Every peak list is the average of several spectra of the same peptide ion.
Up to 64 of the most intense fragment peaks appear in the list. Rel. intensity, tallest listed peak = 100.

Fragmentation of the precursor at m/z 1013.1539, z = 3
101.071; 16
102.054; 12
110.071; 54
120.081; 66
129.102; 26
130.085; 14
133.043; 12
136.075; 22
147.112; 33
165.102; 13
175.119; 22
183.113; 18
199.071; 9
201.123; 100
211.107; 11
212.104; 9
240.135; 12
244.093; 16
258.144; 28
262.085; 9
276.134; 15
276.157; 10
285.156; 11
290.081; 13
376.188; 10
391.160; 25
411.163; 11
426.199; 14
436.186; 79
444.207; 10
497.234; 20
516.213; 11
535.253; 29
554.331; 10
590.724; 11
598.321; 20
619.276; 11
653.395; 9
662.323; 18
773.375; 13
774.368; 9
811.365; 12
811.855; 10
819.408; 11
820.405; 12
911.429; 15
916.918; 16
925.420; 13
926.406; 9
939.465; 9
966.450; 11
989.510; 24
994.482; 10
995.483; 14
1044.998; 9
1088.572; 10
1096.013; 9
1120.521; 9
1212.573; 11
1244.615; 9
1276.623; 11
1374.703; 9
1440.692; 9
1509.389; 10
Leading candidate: EVFQDLN[+0.9840]HHGVYHSGEVVGLGNLVC[+57.0215]EK (fair, 75%); alternatively EVFQDLNHHGVYHSGEVVGLGN[+0.9840]LVC[+57.0215]EK (speculative, 15%)
These differ only in where the modification sits.
Source protein: Uncharacterized protein YbeL (ybeL, P0AAT9); Protein's organism: Escherichia coli
Marked peaks under the best match: immonium Q = 101.071, a_1 = 102.054, immonium H = 110.071, immonium F = 120.081, y_1-H2O = 129.102, y_1-NH3 = 130.085, immonium C(cam) = 133.043, immonium Y = 136.075, y_1 = 147.112, a_2 = 201.123, b_2-H2O = 211.107, int. QD = 244.093, y_2-H2O = 258.144, int. C[+57.0215]E-CO = 262.085, int. FQ = 276.134, y_2 = 276.157, int. LGN = 285.156, int. C[+57.0215]E = 290.081, b_3 = 376.188, int. FQD = 391.160, int. HSGE = 411.163, y_3 = 436.186, y_4 = 535.253, b_5 = 619.276, y_7 = 819.408, b_16-H2O++ = 916.918, b_8-H2O = 966.450, y_9 = 989.510, b_19-NH3++ = 1044.998, y_10 = 1088.572, y_20++ = 1096.013, b_12 = 1440.692

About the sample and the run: Sample from Escherichia coli. Fragmentation type: HCD.